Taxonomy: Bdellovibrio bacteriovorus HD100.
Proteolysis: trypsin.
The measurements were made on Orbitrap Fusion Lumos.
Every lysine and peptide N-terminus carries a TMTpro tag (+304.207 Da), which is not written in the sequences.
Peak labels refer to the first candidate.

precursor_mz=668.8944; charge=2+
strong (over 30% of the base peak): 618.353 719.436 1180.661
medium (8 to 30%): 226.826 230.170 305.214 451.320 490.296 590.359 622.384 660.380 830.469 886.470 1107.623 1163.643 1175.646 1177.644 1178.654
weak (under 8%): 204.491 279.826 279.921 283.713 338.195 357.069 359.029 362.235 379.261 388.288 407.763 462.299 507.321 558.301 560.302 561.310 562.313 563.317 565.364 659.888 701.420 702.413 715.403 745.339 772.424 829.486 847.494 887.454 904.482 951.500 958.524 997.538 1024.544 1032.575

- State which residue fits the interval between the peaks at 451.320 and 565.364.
  The gap comes to 114.044. The residue that fits is asparagine (N), residue mass 114.043.

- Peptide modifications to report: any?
  The answer is no.

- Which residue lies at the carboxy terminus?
  The residue is lysine (K).

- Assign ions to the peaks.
  m/z 305.214: cleaved tag
m/z 362.235: b1
m/z 451.320: y1
m/z 462.299: a2
m/z 490.296: b2
m/z 565.364: y2
m/z 590.359: a3
m/z 618.353: b3
m/z 622.384: y3
m/z 659.888: parent-H2O++
m/z 660.380: parent-NH3++
m/z 702.413: y4-NH3
m/z 715.403: b4
m/z 719.436: y4
m/z 772.424: b5
m/z 830.469: y5-NH3
m/z 847.494: y5
m/z 886.470: b6
m/z 958.524: y6-NH3

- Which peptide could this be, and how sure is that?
  GQQPGNK
How sure: almost certain
Runners-up: none found

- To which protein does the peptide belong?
  FxsA protein (Bd3523, Q6MHL8), residues 61 to 67.